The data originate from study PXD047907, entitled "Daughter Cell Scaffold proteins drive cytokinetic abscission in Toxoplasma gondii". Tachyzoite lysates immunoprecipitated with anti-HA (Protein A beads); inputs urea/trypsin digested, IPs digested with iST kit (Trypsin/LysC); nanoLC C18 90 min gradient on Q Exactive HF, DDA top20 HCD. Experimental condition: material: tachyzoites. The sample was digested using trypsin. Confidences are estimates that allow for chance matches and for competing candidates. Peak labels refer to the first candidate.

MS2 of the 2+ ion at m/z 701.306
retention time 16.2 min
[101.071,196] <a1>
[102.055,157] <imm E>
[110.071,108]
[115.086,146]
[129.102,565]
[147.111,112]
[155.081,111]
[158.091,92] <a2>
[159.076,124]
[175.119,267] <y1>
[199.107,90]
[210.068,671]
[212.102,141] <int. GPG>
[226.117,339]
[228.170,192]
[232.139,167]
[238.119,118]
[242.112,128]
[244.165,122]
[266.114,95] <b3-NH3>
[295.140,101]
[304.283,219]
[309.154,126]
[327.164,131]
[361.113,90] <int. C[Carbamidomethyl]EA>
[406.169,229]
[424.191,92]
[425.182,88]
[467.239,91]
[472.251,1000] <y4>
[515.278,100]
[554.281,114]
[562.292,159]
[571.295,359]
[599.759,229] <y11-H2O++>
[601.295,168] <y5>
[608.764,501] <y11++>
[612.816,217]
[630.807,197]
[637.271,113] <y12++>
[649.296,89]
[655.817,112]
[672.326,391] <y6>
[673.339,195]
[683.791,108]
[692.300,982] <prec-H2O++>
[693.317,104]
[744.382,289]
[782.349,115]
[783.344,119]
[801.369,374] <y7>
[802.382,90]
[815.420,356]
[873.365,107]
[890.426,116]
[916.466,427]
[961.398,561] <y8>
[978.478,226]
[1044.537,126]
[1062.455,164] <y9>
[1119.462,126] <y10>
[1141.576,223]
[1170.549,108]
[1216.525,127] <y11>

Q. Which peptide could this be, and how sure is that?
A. QGPGTC[Carbamidomethyl]EAEPAER [0.99]

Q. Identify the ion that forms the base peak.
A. m/z 472.251 corresponds to y4, i.e. the last 4 residues (PAER), charge 1+.